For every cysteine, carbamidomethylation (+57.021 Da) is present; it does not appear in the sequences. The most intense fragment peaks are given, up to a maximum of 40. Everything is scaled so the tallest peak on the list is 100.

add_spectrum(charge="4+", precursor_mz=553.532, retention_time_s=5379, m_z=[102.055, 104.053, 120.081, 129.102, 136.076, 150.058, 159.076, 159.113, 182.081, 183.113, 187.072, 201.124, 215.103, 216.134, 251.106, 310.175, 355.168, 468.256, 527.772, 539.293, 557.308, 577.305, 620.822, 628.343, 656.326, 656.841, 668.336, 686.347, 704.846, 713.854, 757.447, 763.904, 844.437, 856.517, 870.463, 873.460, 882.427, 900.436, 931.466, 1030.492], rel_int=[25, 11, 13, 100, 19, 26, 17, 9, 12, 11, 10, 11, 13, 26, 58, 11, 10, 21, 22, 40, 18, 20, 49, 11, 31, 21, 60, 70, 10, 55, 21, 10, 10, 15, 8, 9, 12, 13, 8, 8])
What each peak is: 182.081: y(1) +Y, 310.175: y(2) +K, 527.772: y(8)++, 577.305: y(9)++ +V, 620.822: y(10)++ +S, 713.854: y(12)++ +DA, 557.308: b(5), 686.347: b(6) +E, 900.436: b(8) +VD, 704.846: y(12)-H2O++, 468.256: b(4)-H2O, 539.293: b(5)-H2O, 668.336: b(6)-H2O, 882.427: b(8)-H2O, 102.055: a(1), 159.076: internal AS, 187.072: internal DA, 215.103: internal VD, 216.134: internal SK, 136.076: Y immonium
Proposed peptide: ESRIAEVDASVVREICSKY, confident
Theoretical neutral mass: 2210.1001 Da
Bonds covered: 9 of 18
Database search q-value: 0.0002
Protein match: Cytochrome b-c1 complex subunit 1, mitochondrial (UQCRC1, P31930)
Taxon: Homo sapiens

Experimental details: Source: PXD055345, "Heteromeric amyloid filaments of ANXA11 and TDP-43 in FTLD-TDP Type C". Sample organism: Homo sapiens. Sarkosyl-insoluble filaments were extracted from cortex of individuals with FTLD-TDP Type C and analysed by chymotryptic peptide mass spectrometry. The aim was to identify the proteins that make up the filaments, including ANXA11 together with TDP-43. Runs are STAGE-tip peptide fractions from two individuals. Sample details: material: prefrontal cortex, sarkosyl-insoluble filament extract; clinical group: FTLD-TDP type C; extract: sarkosyl-insoluble, chymotrypsin digest; fraction: 3. Digestion: chymotrypsin. Recorded with HCD fragmentation (instrument: Q Exactive Plus).